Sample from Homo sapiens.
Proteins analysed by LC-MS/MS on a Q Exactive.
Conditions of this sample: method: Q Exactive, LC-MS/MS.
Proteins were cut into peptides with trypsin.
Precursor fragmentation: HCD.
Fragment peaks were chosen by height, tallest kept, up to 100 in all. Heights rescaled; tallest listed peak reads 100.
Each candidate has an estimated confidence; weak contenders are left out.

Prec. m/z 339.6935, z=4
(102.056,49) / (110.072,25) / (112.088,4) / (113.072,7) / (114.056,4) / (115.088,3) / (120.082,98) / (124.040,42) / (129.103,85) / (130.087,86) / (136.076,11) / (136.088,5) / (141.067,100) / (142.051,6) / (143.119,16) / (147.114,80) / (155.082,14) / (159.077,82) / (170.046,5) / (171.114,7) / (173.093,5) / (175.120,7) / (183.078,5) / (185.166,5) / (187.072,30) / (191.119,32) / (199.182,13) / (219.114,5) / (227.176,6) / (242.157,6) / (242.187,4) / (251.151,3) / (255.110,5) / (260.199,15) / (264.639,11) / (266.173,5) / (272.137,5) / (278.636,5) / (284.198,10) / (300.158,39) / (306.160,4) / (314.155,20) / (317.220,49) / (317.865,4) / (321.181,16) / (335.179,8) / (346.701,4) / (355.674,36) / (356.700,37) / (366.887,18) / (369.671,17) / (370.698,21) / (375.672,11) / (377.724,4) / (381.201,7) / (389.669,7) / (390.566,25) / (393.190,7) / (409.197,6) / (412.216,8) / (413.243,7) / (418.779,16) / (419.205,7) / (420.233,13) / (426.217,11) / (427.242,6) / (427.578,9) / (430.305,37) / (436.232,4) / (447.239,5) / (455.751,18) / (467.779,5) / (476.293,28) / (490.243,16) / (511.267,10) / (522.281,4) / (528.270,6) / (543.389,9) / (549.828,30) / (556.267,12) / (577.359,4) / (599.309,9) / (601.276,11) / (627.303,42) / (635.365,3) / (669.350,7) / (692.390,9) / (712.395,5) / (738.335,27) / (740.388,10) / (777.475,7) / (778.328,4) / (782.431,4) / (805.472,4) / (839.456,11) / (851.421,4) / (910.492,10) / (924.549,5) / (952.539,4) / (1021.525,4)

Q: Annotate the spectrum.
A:
* 102.056 = immonium E
* 110.072 = immonium H
* 112.088 = immonium R-NH3
* 120.082 = immonium F
* 129.103 = y1-H2O
* 130.087 = y1-NH3
* 147.114 = y1
* 159.077 = a2
* 187.072 = b2
* 242.187 = y2-H2O
* 260.199 = y2
* 284.198 = internal-LLG
* 317.220 = y3
* 317.865 = y8+++
* 366.887 = y9+++
* 390.566 = y10+++
* 409.197 = internal-DRH
* 418.779 = y7++
* 419.205 = internal-FDR
* 430.305 = y4
* 467.779 = y8-NH3++
* 476.293 = y8++
* 490.243 = internal-AFDR
* 511.267 = b9-H2O++
* 522.281 = internal-DRHL
* 543.389 = y5
* 549.828 = y9++
* 556.267 = internal-FDRH
* 1021.525 = b9-H2O

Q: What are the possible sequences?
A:
  GEAFDRHLLGLK (0.99)

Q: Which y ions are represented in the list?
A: y1, y2, y3, y4, y5, y7, y8, y9 and y10.

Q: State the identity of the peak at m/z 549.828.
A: m/z 549.828 is labelled y9++, which refers to the last 9 residues (FDRHLLGLK), charge 2+.